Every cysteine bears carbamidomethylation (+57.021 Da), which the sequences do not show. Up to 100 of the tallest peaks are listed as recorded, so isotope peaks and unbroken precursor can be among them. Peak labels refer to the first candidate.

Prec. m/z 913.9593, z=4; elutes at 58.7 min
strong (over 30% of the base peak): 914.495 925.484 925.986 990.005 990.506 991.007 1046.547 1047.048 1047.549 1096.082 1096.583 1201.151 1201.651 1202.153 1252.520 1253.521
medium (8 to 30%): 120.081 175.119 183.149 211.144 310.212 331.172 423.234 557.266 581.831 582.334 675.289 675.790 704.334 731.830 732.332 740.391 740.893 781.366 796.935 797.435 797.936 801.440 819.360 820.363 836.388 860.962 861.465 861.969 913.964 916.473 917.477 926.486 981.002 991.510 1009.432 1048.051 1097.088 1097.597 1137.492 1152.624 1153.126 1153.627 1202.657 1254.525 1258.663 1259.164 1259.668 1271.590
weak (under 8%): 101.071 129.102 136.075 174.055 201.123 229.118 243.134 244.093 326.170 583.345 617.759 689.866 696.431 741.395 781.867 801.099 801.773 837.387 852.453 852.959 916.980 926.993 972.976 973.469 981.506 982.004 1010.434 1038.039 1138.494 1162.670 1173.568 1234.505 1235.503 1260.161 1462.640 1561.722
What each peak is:
y1 +R: 175.12
y3 +TF: 423.23
y9++: 581.83
y11++ +TD: 689.87
y12++ +T: 740.39
y13++ +L: 796.94
y14++ +Q: 860.96
y15++ +E: 925.48
y16++ +E: 990.01
y17++ +L: 1046.55
y18++ +V: 1096.08
y19++ +L: 1152.62
y20++ +P: 1201.15
y20+++: 801.10
y21++ +D: 1258.66
b3 +SSR: 331.17
b5 +PE: 557.27
b6 +F: 704.33
b7 +D: 819.36
b8 +W[Trp->Kynurenin]: 1009.43
b9 +Q: 1137.49
b10 +D: 1252.52
b11++ +P: 675.29
b12++ +L: 731.83
b13 +V: 1561.72
b13++: 781.37
y14-NH3++: 852.45
y15-H2O++: 916.47
y16-H2O++: 981.00
y17-NH3++: 1038.04
b10-H2O: 1234.51
b10-H2O++: 617.76
int. PL-CO: 183.15
int. PL: 211.14
int. LE: 243.13
int. QD: 244.09
int. PLV: 310.21
int. DPL: 326.17
imm Q: 101.07
imm F: 120.08
y9++ iso1: 582.33
b11++ iso1: 675.79
b12++ iso1: 732.33
y12++ iso1: 740.89
y12++ iso2: 741.40
b13++ iso1: 781.87
y13++ iso1: 797.44
y13++ iso2: 797.94
y20+++ iso1: 801.44
y20+++ iso2: 801.77
b7 iso1: 820.36
y14-NH3++ iso1: 852.96
y14++ iso1: 861.47
y14++ iso2: 861.97
y15-H2O++ iso1: 916.98
y15-H2O++ iso2: 917.48
y15++ iso1: 925.99
y15++ iso2: 926.49
y15++ iso3: 926.99
y16-H2O++ iso1: 981.51
y16-H2O++ iso2: 982.00
y16++ iso1: 990.51
y16++ iso2: 991.01
y16++ iso3: 991.51
b8 iso1: 1010.43
y17++ iso1: 1047.05
y17++ iso2: 1047.55
y17++ iso3: 1048.05
y18++ iso1: 1096.58
y18++ iso2: 1097.09
y18++ iso3: 1097.60
b9 iso1: 1138.49
y19++ iso1: 1153.13
y19++ iso2: 1153.63
y20++ iso1: 1201.65
y20++ iso2: 1202.15
y20++ iso3: 1202.66
b10-H2O iso1: 1235.50
b10 iso1: 1253.52
b10 iso2: 1254.53
y21++ iso1: 1259.16
y21++ iso2: 1259.67
y21++ iso3: 1260.16
Suggested sequence: SSRPEFDW[Trp->Kynurenin]QDPLVLEEQLTTDEILIRDTFR, highly likely, 90%
Modifications: oxidation to kynurenine on W8
Chemical formula: C161H250N42O55
Monoisotopic mass: 3651.8057 Da
Matched intensity: 89%
Bonds covered: 19 of 29
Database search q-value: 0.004
Source protein: Glutaryl-CoA dehydrogenase, mitochondrial (GCDH, Q92947)
Residues: 43-72
Neutral mass: 3651.808 Da
Stretches of unproven order: S1-R3, P4-E5, T20-D21, E22-D27, T28-F29

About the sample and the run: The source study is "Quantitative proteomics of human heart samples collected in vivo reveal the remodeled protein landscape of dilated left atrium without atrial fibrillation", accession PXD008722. Species: Homo sapiens. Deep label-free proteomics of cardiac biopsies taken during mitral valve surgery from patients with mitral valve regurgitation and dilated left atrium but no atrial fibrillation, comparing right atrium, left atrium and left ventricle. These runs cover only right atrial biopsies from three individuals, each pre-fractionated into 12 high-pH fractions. Sample details: material: right atrium biopsy; clinical group: mitral valve regurgitation; fraction: 4. Digest: trypsin. Spectra were recorded on Q Exactive using HCD fragmentation.